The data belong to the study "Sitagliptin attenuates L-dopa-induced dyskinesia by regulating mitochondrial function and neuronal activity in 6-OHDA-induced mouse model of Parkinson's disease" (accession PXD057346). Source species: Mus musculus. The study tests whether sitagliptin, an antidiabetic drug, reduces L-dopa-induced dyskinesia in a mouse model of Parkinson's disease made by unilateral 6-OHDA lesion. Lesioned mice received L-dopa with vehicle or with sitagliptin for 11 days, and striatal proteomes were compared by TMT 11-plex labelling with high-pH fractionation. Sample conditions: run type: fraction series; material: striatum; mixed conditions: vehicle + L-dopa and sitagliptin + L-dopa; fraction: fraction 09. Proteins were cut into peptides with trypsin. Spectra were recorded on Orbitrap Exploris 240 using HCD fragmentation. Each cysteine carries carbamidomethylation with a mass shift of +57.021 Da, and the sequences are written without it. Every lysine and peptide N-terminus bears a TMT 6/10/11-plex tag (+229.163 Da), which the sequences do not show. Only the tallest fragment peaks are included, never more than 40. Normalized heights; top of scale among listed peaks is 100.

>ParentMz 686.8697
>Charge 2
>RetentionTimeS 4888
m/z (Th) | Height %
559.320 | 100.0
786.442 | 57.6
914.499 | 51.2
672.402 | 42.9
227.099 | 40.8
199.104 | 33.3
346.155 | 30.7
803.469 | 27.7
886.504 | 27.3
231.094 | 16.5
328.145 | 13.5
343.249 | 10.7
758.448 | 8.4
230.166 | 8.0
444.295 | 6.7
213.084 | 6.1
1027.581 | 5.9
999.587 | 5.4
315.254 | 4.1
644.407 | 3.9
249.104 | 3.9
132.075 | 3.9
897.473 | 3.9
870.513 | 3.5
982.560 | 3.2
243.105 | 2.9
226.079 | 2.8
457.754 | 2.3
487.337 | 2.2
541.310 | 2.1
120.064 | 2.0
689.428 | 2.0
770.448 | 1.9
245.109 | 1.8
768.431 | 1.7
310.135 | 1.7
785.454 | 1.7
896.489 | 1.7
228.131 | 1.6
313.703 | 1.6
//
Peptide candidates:
  LTDINQLPET | 99%
Formula: C57[13C]4H102N13[15N]O21; Theoretical neutral mass: 1371.7449 Da; Intensity explained: 89%; Species: Mus musculus; Stretches of unproven order: none
What each peak is: b3 at 559.320 | b5 at 786.442 | b6 at 914.499 | b4 at 672.402 | internal PE at 227.099 | internal PE-CO at 199.104 | y3 at 346.155 | a6 at 886.504 | y2-H2O at 231.094 | y3-H2O at 328.145 | b1 at 343.249 | a5 at 758.448 | tag ion at 230.166 | b2 at 444.295 | b7 at 1027.581 | a7 at 999.587 | a1 at 315.254 | a4 at 644.407 | y2 at 249.104 | b6-NH3 at 897.473 | internal NQ at 243.105 | b3-H2O at 541.310 | y1 at 120.064 | b5-H2O at 768.431 | b6-H2O at 896.489 | internal IN at 228.131